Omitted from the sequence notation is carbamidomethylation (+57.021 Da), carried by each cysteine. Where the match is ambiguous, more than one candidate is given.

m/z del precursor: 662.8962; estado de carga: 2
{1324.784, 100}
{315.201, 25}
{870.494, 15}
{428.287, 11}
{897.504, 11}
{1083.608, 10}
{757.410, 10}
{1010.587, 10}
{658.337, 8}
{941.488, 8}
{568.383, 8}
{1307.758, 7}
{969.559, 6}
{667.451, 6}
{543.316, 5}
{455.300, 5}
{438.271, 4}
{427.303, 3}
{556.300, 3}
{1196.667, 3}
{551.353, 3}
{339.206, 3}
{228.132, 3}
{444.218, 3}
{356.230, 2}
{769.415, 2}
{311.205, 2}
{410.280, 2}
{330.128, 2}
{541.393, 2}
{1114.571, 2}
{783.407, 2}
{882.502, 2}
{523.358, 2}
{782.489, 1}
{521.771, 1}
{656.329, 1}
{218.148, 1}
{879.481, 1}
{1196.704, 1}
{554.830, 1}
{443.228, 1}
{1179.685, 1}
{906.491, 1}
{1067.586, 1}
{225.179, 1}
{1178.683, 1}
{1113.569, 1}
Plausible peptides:
#1 KLNVLVDDLPAK | very strong
Modifications: none | Calculated mass: 1323.7762 Da | Matched intensity: 83% | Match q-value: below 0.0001 | Measured neutral mass: 1323.778 Da | Stretches of unproven order: none
Fragment annotation:
- 218.148: y2
- 315.201: y3
- 330.128: int VDD
- 339.206: b3-NH3
- 356.230: b3
- 427.303: a4
- 428.287: y4
- 438.271: b4-NH3
- 455.300: b4
- 543.316: y5
- 551.353: b5-NH3
- 568.383: b5
- 658.337: y6
- 667.451: b6
- 757.410: y7
- 782.489: b7
- 870.494: y8
- 897.504: b8
- 969.559: y9
- 1010.587: b9
- 1083.608: y10
- 1178.683: b11
- 1179.685: b11 13C
- 1196.704: y11
- 1324.784: p

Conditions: This sample is of Caulobacter vibrioides NA1000 origin. Sample details: strain: NA1000; material: whole cells. Proteolysis: trypsin. Instrument | timsTOF Pro.